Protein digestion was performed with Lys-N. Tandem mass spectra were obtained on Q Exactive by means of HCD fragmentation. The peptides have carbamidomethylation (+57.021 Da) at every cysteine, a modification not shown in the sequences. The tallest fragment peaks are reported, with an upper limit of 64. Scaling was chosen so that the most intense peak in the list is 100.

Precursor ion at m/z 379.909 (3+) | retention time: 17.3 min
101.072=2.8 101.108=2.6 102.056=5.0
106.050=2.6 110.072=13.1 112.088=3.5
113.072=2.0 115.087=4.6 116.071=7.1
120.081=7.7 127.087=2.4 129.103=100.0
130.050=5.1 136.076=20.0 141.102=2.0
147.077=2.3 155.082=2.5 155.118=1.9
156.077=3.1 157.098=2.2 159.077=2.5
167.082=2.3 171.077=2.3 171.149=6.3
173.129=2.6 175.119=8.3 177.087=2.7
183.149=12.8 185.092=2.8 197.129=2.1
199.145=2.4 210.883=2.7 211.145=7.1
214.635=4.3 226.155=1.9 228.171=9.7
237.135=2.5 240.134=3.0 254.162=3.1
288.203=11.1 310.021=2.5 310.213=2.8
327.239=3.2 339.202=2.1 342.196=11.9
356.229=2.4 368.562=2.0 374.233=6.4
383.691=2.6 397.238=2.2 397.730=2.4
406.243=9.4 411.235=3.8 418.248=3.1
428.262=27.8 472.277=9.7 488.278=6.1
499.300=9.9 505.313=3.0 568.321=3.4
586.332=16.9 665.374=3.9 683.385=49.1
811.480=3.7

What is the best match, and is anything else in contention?
KVVKPSAPRVG - 99%

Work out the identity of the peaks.
- 683.385: y7
- 428.262: y4
- 586.332: y6
- 342.196: y7(2+)
- 499.300: y5
- 228.171: b2
- 406.243: y8(2+)
- 211.145: b2-NH3
- 374.233: prec-NH3(3+)
- 214.635: y4(2+)
- 665.374: y7-H2O
- 411.235: y4-NH3
- 811.480: y8
- 112.088: R-NH3 immonium
- 568.321: y6-H2O
- 327.239: b3
- 505.313: y10(2+)
- 310.213: b3-NH3
- 101.108: a1
- 397.730: y8-NH3(2+)
- 397.238: y8-H2O(2+)
- 157.098: y2-H2O
- 155.118: b3-H2O(2+)

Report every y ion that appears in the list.
y4, y5, y6, y7, y8 and y10.

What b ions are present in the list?
b2 and b3.

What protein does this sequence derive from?
Large ribosomal subunit protein eL24 (BOX15_Mlig034119g1, A0A267EZK0), residues 152 to 162.

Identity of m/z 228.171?
The peak at m/z 228.171 comes from b2, that is, the first 2 residues (KV), charge 1+.